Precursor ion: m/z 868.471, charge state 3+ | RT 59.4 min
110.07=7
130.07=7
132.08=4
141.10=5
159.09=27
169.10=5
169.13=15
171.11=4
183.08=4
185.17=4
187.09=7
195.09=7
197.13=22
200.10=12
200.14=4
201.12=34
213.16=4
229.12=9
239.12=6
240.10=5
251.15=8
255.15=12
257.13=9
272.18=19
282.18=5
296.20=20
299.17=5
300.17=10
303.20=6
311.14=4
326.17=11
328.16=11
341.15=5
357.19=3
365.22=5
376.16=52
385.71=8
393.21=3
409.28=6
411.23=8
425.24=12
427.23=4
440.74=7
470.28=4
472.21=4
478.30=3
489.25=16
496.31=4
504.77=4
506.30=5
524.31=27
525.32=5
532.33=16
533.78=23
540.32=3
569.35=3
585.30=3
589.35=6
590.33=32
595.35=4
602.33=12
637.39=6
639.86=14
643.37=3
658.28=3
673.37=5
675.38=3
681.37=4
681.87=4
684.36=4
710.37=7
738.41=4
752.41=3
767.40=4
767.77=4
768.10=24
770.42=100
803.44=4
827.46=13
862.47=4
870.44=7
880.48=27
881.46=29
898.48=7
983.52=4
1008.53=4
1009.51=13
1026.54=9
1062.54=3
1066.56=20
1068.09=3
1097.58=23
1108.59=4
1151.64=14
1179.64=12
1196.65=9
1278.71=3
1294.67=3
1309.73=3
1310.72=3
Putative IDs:
* DIPVVIDADGLWLVAQQPALIHGY (prob. 0.99)
PTMs: none
Elemental formula: C122H187N29O34
Calculated monoisotopic mass: 2602.3795 Da
Bond coverage: 17 of 23
From protein: ATP-dependent (S)-NAD(P)H-hydrate dehydratase (NAXD, Q8IW45)
Location: 175-198
Protein's organism: Homo sapiens
Measured neutral mass: 2602.391 Da
Residues whose order the peaks leave open: D1-I2, A8-L11, H22-Y24
Peak assignments: 770.42 y7, 376.16 y3, 201.12 a2, 881.46 y8-17, 524.31 b5, 159.09 imm(W), 1097.58 y10, 197.13 internal PV, 296.20 internal PVV, 272.18 internal LW-28, 532.33 internal PALIH, 489.25 y4, 169.13 internal PV-28, 1009.51 y9-17, 200.10 internal AQ, 425.24 b4, 1179.64 y22-17(2+), 602.33 y5, 328.16 internal AQQ, 326.17 b3, 300.17 internal LW, 1026.54 y9, 1196.65 y11, 229.12 b2, 257.13 internal QQ, 385.71 y7(2+), 251.15 internal IH, 110.07 imm(H), 898.48 y8, 195.09 internal HG, 589.35 internal PALIHG, 409.28 internal IPVV, 637.39 b6, 282.18 internal PAL, 673.37 y6, 169.10 internal PA, 506.30 b5-18, 299.17 internal VAQ, 141.10 internal PA-28, 213.16 internal VI, 427.23 internal VAQQ, 496.31 a5, 862.47 parent-18(3+), 171.11 internal GL, 185.17 internal VI-28, 1108.59 b11, 595.35 internal PVVIDA, 470.28 internal GLWL, 752.41 b7, 1309.73 y12, 1294.67 b12

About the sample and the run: Species: Homo sapiens. Precursor fragmentation: HCD.